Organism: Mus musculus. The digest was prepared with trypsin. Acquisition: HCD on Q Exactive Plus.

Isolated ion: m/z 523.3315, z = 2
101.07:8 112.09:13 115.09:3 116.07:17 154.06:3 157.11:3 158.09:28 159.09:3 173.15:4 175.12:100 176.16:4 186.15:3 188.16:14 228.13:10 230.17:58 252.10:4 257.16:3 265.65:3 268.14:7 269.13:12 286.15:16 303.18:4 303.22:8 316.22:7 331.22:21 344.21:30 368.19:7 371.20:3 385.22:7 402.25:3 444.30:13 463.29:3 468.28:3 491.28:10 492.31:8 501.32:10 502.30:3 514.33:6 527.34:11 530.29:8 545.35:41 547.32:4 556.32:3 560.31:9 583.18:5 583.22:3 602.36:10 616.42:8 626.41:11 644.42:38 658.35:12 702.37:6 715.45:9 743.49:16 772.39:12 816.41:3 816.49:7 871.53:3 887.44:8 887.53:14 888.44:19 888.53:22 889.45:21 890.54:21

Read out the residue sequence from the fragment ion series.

The precursor at m/z 523.3315, charge 2+, has a neutral mass of 1044.648 Da.

y series | from C-terminus | start H2O + H+ (19.018):
y1 175.12: +156.10 = R
y2 303.18: +128.06 = Q
y3 402.25: +99.07 = V
y4 501.32: +99.07 = V
y5 602.36: +101.04 = T
y6 715.45: +113.09 = L/I
MH+ exceeds the last y ion by 330.21, corresponding to T with the terminal +229.16

Reading from the N-terminal end, the b series starts at a proton (1.007):
b1 331.22: +330.21 = T with the terminal +229.16
b2 444.30: +113.08 = L/I
b3 545.35: +101.05 = T
b4 644.42: +99.07 = V
b5 743.49: +99.07 = V
Delta (MH+ - H2O - last b): 284.16 = tentatively Q + R, order unknown

The assignment is (tmt)-TITVVQR, and calculation gives its mass as 1044.649 Da. Note that the steps do not separate L from I.

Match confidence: 99%
Labelled peaks:
Imm-Q	101.07
Imm-R-NH3	112.09
y1-H2O	157.11
y1-NH3	158.09
y1	175.12
int VQ	228.13
intact tag	230.17
y2-NH3	286.15
y2	303.18
a1	303.22
b1	331.22
y3-NH3	385.22
y3	402.25
b2	444.30
y4	501.32
precursor-H2O(2+)	514.33
b3-H2O	527.34
b3	545.35
y5	602.36
a4	616.42
b4-H2O	626.41
b4	644.42
y6	715.45
b5	743.49